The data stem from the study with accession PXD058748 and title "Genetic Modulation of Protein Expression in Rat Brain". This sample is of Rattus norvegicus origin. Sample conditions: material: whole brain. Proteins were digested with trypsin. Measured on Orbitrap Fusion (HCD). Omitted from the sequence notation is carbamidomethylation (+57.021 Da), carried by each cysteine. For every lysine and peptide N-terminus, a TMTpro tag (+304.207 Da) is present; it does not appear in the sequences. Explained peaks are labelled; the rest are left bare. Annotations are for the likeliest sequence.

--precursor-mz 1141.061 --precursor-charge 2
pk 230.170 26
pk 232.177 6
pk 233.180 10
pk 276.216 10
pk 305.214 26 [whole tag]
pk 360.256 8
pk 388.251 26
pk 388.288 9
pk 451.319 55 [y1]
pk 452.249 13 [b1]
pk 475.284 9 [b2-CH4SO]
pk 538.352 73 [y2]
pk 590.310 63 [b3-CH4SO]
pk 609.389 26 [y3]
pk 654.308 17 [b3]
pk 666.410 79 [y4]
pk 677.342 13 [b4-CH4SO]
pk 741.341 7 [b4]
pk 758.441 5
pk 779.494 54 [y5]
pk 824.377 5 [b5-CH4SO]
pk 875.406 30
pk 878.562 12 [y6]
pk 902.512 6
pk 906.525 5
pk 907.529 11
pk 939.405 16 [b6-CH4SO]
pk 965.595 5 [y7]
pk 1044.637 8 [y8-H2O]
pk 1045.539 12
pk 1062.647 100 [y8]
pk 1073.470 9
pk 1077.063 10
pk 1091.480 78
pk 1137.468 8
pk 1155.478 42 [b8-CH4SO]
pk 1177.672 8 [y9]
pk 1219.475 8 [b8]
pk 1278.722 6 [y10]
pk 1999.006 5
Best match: M[+15.9949]SDSM[+15.9949]DTDPSVLGASK
Probability: 0.99
Modified residues: oxidation on M1 and oxidation on M5; Formula: C81[13C]14H159N19[15N]4O36S2; Calculated mass: 2280.1111 Da; Intensity explained: 70%; Bonds covered: 13 of 15; From protein: Ras-related protein Rab-3B (Rab3b, Q63941); Taxon: Rattus norvegicus; Neutral mass: 2280.107 Da